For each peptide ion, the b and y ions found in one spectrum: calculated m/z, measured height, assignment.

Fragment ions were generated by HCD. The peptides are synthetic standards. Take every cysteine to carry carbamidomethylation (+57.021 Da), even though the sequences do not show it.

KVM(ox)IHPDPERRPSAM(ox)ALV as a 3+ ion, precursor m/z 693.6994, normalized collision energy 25
118.086	2	y1
231.170	4	y2
488.290	2	b4
508.787	5	y9^2
621.835	100	y11^2
625.349	3	b5
688.367	16	b11^2
727.875	7	y13^2
796.404	4	y14^2
837.429	36	b7
852.946	4	y15^2
926.464	6	y16^2
975.998	4	y17^2
1063.524	2	b9

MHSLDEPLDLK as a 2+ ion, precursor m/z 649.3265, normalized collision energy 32
147.113	15	y1
260.197	32	y2
269.107	100	b2
356.139	15	b3
375.224	9	y3
405.676	2	b7^2
469.223	2	b4
488.308	1	y4
519.732	1	b9^2
583.806	29	y10^2
585.361	25	y5
713.292	13	b6
714.403	9	y6
810.345	1	b7
829.430	10	y7
923.429	2	b8
942.514	13	y8
1029.546	55	y9
1038.456	10	b9
1151.540	2	b10
1166.605	3	y10

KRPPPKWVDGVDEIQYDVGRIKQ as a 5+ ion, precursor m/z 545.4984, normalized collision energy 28
147.076	23	y1
275.171	5	y2
285.203	14	b2
301.193	2	y5^2
350.727	12	y6^2
352.732	2	b6^2
369.537	5	y9^3
387.889	2	b10^3
407.231	8	y10^3
408.240	10	y7^2
420.912	2	b11^3
445.772	2	b7^2
459.254	11	b12^3
488.588	2	y12^3
489.772	56	y8^2
495.306	5	b8^2
502.268	12	b13^3
539.963	4	b14^3
552.819	7	b9^2
553.801	72	y9^2
581.330	29	b10^2
601.378	12	y5
610.343	29	y10^2
630.864	26	b11^2
674.865	12	y11^2
688.378	42	b12^2
700.446	8	y6
732.378	23	y12^2
752.899	100	b13^2
809.441	15	b14^2
810.423	6	y14^2
815.473	10	y7
978.537	6	y8

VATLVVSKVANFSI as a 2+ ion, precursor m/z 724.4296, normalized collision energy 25
132.102	10	y1
171.113	23	b2
219.134	60	y2
272.160	47	b3
366.202	24	y3
385.245	72	b4
399.758	1	b8^2
449.292	1	b9^2
480.245	15	y4
484.313	78	b5
484.811	1	b10^2
532.311	2	y10^2
541.832	15	b11^2
551.282	7	y5
583.381	28	b6
615.366	20	b12^2
639.377	3	y12^2
658.882	12	b13^2
670.413	7	b7
778.446	21	y7
798.508	8	b8
865.478	59	y8
897.577	18	b9
964.546	100	y9
968.614	34	b10
1063.615	54	y10
1082.657	30	b11
1176.699	11	y11
1229.725	12	b12
1277.746	7	y12
1316.757	2	b13
1348.783	1	y13

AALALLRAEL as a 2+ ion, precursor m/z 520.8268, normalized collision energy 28
132.102	11	y1
143.081	23	b2
256.166	63	b3
261.145	1	y2
327.203	42	b4
332.182	3	y3
355.240	1	b7^2
357.729	6	y6^2
390.758	1	b8^2
393.248	2	y7^2
440.287	15	b5
449.790	21	y8^2
455.279	2	b9^2
485.308	1	y9^2
488.283	25	y4
553.371	2	b6
601.367	69	y5
709.472	8	b7
714.451	88	y6
780.509	8	b8
785.488	100	y7
898.572	29	y8
909.552	10	b9
969.609	3	y9

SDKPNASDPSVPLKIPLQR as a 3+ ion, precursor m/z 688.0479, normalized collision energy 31
175.119	8	y1
203.066	2	b2
257.161	2	y4^2
303.178	1	y2
331.161	3	b3
377.750	6	y6^2
408.180	2	b8^2
416.262	1	y3
428.214	2	b4
434.292	3	y7^2
456.707	2	b9^2
482.819	57	y8^2
500.223	2	b10^2
513.314	72	y4
532.353	5	y9^2
542.257	2	b5
549.757	2	b11^2
575.869	1	y10^2
598.283	1	b12^2
613.294	9	b6
624.395	44	y11^2
626.398	32	y5
681.909	2	y12^2
700.326	4	b7
725.425	4	y13^2
754.493	31	y6
760.943	4	y14^2
775.415	2	b15^2
815.353	31	b8
817.965	5	y15^2
866.491	47	y16^2
964.630	100	y8
999.438	14	b10
1063.699	2	y9
1098.506	19	b11
1150.731	2	y10
1247.783	16	y11
1308.643	2	b13
1362.810	1	y12
1449.842	1	y13